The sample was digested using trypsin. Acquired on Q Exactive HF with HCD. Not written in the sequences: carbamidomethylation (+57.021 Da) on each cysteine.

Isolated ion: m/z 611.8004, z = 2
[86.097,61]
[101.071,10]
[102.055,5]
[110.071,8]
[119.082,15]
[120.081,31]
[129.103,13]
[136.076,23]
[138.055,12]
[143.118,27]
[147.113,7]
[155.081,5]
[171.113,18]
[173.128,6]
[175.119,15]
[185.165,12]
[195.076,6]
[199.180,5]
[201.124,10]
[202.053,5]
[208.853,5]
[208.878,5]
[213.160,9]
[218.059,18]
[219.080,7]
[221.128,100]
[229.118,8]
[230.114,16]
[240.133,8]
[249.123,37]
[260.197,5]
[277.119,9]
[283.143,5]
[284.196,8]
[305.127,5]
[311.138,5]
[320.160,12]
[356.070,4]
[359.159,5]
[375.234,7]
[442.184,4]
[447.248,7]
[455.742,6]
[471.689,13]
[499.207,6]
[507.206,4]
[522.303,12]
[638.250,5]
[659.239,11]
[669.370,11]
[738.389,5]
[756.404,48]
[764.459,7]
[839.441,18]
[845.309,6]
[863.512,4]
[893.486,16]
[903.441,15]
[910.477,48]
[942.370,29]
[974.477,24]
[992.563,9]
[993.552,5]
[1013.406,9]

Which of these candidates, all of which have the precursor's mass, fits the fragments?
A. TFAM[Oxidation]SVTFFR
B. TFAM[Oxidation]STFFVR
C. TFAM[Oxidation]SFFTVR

The peptide is TFAM[Oxidation]SFFTVR (C).

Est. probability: 99%
Peak labels: 120.081 = imm(F), 175.119 = y1, 221.128 = a2, 249.123 = b2, 320.160 = b3, 375.234 = y3, 522.303 = y4, 669.370 = y5, 738.389 = y6-H2O, 756.404 = y6, 839.441 = y7-CH4SO, 903.441 = y7, 910.477 = y8-CH4SO, 974.477 = y8